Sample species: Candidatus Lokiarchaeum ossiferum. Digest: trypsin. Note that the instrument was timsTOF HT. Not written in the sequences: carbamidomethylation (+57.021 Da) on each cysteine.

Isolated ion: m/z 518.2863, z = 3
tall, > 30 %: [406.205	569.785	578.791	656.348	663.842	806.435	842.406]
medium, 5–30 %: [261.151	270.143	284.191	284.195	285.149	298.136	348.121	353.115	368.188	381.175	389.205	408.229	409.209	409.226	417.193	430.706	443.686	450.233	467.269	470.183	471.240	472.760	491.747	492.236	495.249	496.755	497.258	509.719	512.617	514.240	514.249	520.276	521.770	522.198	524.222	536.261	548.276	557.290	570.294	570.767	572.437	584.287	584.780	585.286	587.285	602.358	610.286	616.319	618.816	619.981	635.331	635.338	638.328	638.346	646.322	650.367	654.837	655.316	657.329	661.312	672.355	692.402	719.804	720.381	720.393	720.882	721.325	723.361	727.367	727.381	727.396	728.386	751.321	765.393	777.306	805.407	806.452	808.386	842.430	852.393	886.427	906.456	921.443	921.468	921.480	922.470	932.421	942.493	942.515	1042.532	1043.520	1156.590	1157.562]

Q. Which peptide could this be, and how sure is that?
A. IIGINTVDAHISSGR
Conf.: confident, 99%

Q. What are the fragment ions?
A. {"y(13)^2+": 663.842, "y(6)": 656.348, "y(8)": 842.406, "y(11)^2+": 578.791, "y(11)-18^2+": 569.785, "y(4)": 406.205, "y(13)-18^2+": 654.837, "y(9)^2+": 471.240, "y(10)": 1042.532, "y(14)^2+ M+1": 720.882, "y(10)^2+": 521.770, "y(14)^2+": 720.381, "prec-17^3+": 512.617, "y(7)": 727.381, "b(3)": 284.195, "y(12)^2+": 635.331, "y(11)": 1156.590, "y(13)-17^2+": 655.316, "y(6)-18": 638.346}

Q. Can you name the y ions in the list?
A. y4, y6, y7, y8, y9, y10, y11, y12, y13 and y14.

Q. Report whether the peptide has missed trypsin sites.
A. None.

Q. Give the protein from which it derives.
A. 3',5'-cyclic adenosine monophosphate phosphodiesterase CpdA (NEF87_001014, A0ABY6HQI3), residues 391 to 405.

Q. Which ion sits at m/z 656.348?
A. m/z 656.348 represents y(6), namely the last 6 residues (HISSGR), charge 1+.